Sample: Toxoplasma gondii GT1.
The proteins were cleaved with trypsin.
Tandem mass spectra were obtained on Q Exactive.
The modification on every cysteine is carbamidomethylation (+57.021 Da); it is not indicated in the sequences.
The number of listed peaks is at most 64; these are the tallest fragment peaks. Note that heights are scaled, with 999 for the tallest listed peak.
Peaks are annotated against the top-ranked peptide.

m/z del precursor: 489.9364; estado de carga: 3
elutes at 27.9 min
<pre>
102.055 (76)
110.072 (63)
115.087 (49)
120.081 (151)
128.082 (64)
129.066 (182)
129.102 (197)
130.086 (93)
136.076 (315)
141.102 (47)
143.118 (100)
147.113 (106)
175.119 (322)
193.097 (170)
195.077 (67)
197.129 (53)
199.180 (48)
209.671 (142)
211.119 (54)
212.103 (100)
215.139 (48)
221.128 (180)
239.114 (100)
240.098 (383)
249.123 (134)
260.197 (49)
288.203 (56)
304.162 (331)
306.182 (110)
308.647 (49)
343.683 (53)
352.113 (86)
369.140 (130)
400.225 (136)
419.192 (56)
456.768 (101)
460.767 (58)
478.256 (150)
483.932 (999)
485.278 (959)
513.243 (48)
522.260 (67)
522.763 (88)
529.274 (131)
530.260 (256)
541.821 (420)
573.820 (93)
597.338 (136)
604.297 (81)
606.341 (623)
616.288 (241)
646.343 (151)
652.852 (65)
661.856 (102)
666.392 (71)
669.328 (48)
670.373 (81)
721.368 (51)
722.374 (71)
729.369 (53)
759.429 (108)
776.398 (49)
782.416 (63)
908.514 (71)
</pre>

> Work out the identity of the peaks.
175.119 y1 +R, 304.162 y2 +E, 530.260 y4 +PE, 343.683 y5++ +R, 400.225 y6++ +L, 456.768 y7++ +L, 485.278 y8++ +G, 541.821 y9++ +L, 606.341 y10++ +E, 670.373 y11++ +Q, 669.328 y5-NH3, 782.416 y6-NH3, 597.338 y10-H2O++, 661.856 y11-NH3++, 239.114 b2-H2O, 240.098 b2-NH3, 369.140 b3-NH3, 460.767 b8-H2O++, 573.820 b10-H2O++, 483.932 prec-H2O+++, 102.055 imm. E

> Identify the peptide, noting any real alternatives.
QQELGLLRPEER
Assignment confidence: 0.99

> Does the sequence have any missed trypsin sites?
The peptide contains none.

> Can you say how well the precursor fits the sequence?
We calculate m/z 489.9353, so the error is +2.2 ppm.

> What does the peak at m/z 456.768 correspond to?
m/z 456.768 is labelled y7++, which refers to the last 7 residues (LLRPEER), charge 2+.

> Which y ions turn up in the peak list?
y1, y2, y4, y5, y6, y7, y8, y9, y10 and y11.